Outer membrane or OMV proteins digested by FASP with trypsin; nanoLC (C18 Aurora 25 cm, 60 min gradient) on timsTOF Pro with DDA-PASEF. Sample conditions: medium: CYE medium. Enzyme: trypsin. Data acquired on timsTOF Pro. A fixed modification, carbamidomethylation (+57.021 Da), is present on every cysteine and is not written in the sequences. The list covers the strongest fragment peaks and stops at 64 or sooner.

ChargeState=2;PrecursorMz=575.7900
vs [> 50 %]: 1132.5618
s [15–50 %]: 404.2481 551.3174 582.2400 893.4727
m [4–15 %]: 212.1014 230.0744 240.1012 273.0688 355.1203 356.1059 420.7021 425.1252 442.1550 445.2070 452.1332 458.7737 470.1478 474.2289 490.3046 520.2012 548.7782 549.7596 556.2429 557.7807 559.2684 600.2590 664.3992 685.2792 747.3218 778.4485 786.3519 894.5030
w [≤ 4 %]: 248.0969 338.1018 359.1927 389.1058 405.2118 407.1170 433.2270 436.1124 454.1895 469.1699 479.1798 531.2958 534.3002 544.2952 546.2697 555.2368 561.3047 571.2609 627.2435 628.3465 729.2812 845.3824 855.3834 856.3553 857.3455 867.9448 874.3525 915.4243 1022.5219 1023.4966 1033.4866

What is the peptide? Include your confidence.
QEDNLFGSLK
P(correct): 0.99

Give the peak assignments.
404.25 = y4, 551.32 = y5, 664.40 = y6, 778.45 = y7, 893.47 = y8, 1022.52 = y9, 600.26 = b5, 747.32 = b6, 534.30 = y5-NH3, 240.10 = b2-H2O, 355.12 = b3-H2O, 356.11 = b3-NH3, 469.17 = b4-H2O, 470.15 = b4-NH3, 786.35 = b7-H2O, 874.35 = b8-NH3, 405.21 = int(LFGS)